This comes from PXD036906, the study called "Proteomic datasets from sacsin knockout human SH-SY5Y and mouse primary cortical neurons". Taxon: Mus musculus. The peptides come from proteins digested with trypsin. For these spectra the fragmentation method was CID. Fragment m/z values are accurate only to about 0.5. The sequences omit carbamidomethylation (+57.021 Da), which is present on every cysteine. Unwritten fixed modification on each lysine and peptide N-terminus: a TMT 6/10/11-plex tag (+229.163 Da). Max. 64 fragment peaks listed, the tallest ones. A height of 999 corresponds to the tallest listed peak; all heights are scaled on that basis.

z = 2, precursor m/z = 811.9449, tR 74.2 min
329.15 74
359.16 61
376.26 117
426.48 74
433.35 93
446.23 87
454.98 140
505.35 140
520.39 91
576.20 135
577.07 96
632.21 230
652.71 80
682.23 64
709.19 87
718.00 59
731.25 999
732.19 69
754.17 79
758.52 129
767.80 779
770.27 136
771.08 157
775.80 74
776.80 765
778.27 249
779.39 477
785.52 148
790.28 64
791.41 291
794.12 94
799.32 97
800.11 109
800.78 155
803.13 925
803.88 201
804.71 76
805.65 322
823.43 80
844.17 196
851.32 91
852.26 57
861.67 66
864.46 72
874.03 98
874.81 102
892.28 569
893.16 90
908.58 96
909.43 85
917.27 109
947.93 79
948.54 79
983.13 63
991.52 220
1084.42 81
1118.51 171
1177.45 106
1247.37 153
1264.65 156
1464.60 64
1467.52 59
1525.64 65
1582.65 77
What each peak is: 376.26 y1; 446.23 b2; 505.35 y2; 632.21 b3; 731.25 y4; 732.19 y4 isotope; 779.39 b4; 803.13 precursor-H2O^2; 864.46 a5; 892.28 b5; 893.16 b5 isotope; 991.52 y6; 1118.51 b7; 1177.45 y7; 1247.37 b8; 1264.65 y8
Sequence: ESWFLPEEK
Confidence: very high
Modified residues: only the fixed ones
Calculated monoisotopic mass: 1621.8758 Da
Mass error: -0.3 ppm
From protein: G-protein coupled receptor-associated sorting protein 1 (Gprasp1, Q5U4C1)
Location: 352-360
Organism: Mus musculus
Residues the ladder does not order: P6-E7